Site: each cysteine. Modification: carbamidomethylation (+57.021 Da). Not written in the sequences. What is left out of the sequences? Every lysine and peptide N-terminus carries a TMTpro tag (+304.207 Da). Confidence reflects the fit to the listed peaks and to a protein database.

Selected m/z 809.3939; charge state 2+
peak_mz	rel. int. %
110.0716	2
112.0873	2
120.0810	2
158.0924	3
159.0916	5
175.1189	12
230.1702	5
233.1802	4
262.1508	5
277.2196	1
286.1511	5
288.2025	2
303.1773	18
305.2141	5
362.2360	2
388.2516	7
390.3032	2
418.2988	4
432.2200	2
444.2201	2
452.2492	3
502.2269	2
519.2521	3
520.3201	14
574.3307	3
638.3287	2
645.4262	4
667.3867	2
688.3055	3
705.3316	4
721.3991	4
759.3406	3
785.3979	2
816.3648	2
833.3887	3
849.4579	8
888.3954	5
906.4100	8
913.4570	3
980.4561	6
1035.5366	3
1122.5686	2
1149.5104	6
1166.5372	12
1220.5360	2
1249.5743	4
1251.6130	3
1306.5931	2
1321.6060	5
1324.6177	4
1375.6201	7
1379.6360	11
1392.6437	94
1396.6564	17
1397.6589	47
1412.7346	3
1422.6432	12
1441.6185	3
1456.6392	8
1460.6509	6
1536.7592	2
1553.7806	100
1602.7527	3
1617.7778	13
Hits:
* M[Oxidation]WFQWSEQR: secure, 99%
Modifications: oxidation on M1
Chemical formula: C68[13C]7H105N17[15N]2O19S
Bonds covered: 8 of 8
From protein: Surfeit locus protein 4 (SURF4, A0A9F2N593)
Location: 17-25
Precursor neutral mass: 1616.773 Da
Order not fixed by the main ion series: none
Ions assigned: 175.1189 y1 +R, 303.1773 y2 +Q, 432.2200 y3 +E, 519.2521 y4 +S, 705.3316 y5 +W, 833.3887 y6 +Q, 980.4561 y7 +F, 1166.5372 y8 +W, 452.2492 b1 +M[Oxidation], 638.3287 b2 +W, 785.3979 b3 +F, 913.4570 b4 +Q, 158.0924 y1-NH3, 286.1511 y2-NH3, 502.2269 y4-NH3, 688.3055 y5-NH3, 816.3648 y6-NH3, 1149.5104 y8-NH3, 574.3307 b2-CH4SO, 721.3991 b3-CH4SO, 849.4579 b4-CH4SO, 1035.5366 b5-CH4SO, 1122.5686 b6-CH4SO, 1251.6130 b7-CH4SO, 1617.7778 p, 112.0873 imm. R-NH3, 120.0810 imm. F, 159.0916 imm. W, 305.2141 intact tag

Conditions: Source species: Python bivittatus. Conditions of this sample: material: heart ventricle tissue; mixed: pooled feeding timepoints (TMT multiplex). The proteins had been digested by trypsin. MS instrument: Q Exactive HF-X. Multiply charged fragments may be listed at their singly charged m/z, since the data were charge-deconvoluted.